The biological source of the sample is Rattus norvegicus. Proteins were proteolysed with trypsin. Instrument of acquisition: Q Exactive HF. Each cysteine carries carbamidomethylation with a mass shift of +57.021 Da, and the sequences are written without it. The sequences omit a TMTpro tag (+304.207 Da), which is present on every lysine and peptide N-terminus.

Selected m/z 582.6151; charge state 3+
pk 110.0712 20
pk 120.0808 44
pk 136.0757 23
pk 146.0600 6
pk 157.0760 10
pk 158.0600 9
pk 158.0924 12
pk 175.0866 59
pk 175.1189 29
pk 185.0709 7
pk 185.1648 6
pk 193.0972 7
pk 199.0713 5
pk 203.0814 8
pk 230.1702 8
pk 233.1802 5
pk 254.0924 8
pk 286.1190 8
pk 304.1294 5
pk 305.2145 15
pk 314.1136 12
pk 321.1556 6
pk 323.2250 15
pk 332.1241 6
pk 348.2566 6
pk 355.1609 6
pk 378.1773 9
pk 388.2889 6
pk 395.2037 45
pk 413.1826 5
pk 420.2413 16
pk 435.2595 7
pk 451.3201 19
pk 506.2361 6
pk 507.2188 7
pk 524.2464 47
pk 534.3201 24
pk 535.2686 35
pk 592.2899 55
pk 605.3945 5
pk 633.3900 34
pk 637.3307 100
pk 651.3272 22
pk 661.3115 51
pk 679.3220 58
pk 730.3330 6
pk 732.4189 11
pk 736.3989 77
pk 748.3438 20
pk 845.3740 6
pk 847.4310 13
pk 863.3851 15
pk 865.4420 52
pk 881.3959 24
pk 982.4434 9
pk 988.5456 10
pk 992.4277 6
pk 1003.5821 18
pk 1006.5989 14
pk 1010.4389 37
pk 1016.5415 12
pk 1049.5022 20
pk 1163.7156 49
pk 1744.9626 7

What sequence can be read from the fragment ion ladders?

Since the precursor at m/z 582.6151 has charge 3+, its neutral mass is 1744.823 Da.

y-ion series, C-terminus onward, starting at 19.018 (water plus a proton):
y1 175.1189: +156.1011 = R
y3 395.2037: +220.0848 = a gap that could be G + Y
y4 524.2464: +129.0427 = E
y5 637.3307: +113.0843 = L/I
y6 736.3989: +99.0682 = V
y7 865.4420: +129.0431 = E
Interval from the last y ion to the full peptide (MH+): 880.39 = a gap (residues unknown)

b ions, from the N-terminus, starting at a proton (1.007):
b1 420.2413: +419.2340 = D with the terminal +304.21
b2 535.2686: +115.0273 = D
b3 592.2899: +57.0213 = G
b4 679.3220: +87.0321 = S
b 881.3959: +202.0739 = a gap that could be A + M, or D + S
b 1010.4389: +129.0430 = E

These steps get as far as DDGS<gap 202.0739>EVLE<gap 220.0848>R, leaving the gaps open. L is written for L/I.

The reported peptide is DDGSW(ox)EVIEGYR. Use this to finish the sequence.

202.0739 Da is W(ox), whose residues add up to 202.074.
220.0848 Da is GY, whose residues add up to 220.085.
Total: 1744.823 Da calculated, 1744.823 Da from the precursor.

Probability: 0.90
Labelled peaks: y1 = 175.1189, y3 = 395.2037, y4 = 524.2464, y5 = 637.3307, y6 = 736.3989, y7 = 865.4420, b1 = 420.2413, b2 = 535.2686, b3 = 592.2899, b4 = 679.3220, b5 = 881.3959, b6 = 1010.4389, y1-NH3 = 158.0924, y2-NH3 = 321.1556, y3-NH3 = 378.1773, y4-H2O = 506.2361, y4-NH3 = 507.2188, y7-H2O = 847.4310, y8-H2O = 1049.5022, b4-H2O = 661.3115, b5-H2O = 863.3851, b6-H2O = 992.4277, a4 = 651.3272, a6 = 982.4434, int. W(ox)E-CO = 304.1294, int. W(ox)E-H2O = 314.1136, int. W(ox)E = 332.1241, Y immonium = 136.0757, cleaved tag = 305.2145